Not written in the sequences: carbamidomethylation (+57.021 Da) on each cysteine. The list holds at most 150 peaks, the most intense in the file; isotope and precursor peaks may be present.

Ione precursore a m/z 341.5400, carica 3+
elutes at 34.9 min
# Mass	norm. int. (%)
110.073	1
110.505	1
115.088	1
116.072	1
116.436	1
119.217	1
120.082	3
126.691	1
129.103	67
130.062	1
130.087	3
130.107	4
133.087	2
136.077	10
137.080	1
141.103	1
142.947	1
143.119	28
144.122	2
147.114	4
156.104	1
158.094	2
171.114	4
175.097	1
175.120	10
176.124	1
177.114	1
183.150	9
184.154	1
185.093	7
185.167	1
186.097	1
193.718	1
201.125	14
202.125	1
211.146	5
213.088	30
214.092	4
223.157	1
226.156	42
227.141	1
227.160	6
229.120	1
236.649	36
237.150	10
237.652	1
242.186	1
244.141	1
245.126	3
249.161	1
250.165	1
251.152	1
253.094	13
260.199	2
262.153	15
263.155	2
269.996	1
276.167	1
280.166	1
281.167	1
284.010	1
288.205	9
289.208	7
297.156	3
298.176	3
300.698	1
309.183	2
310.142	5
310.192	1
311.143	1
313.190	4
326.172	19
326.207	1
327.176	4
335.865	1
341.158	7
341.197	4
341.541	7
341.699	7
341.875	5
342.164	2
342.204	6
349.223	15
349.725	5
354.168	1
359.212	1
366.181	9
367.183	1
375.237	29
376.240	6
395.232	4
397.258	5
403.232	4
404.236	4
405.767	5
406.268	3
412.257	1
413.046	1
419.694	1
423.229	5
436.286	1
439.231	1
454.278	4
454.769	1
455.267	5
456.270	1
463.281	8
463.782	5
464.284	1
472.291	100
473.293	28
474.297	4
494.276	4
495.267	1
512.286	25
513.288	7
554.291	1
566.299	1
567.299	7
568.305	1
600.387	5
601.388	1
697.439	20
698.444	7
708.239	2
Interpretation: PDLPKPLSR
Match probability: 0.99
Modifications: none | Elemental formula: C46H79N13O13 | Theoretical neutral mass: 1021.5920 Da | Mass error: +6.0 ppm | Intensity explained: 63% | Cleavages seen: 8 of 8 | Protein match: Cyclin-dependent kinase 18 (CDK18, Q07002) | Species: Homo sapiens
Peak identities: y1-NH3 158.094; y1 175.120; y1 13C 176.124; internal LP-CO 183.150; internal LP-CO 13C 184.154; a2 185.093; a2 13C 186.097; internal LS 201.125; internal LS 13C 202.125; internal LP 211.146; b2 213.088; b2 13C 214.092; internal PK 226.156; internal PK 13C 227.160; internal DL 229.120; y4^2 236.649; y4^2 13C 237.150; y4^2 13C2 237.652; y2-H2O 244.141; y2-NH3 245.126; y2 262.153; y2 13C 263.155; b5^2 276.167; a3 298.176; y5^2 300.698; b3 326.172; b3 13C 327.176; precursor-NH3^3 335.865; precursor^3 341.541; precursor^3 13C 341.875; y6^2 349.223; y6^2 13C 349.725; y3 375.237; y3 13C 376.240; a4 395.232; y7^2 405.767; y7^2 13C 406.268; b4 423.229; y4-H2O 454.278; y8-NH3^2 454.769; y4-NH3 455.267; y4-NH3 13C 456.270; y8^2 463.281; y8^2 13C 463.782; y8^2 13C2 464.284; y4 472.291; y4 13C 473.293; y4 13C2 474.297; y5 600.387; y5 13C 601.388; y6 697.439; y6 13C 698.444

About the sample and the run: Species: Homo sapiens. Tandem mass spectra were obtained by HCD.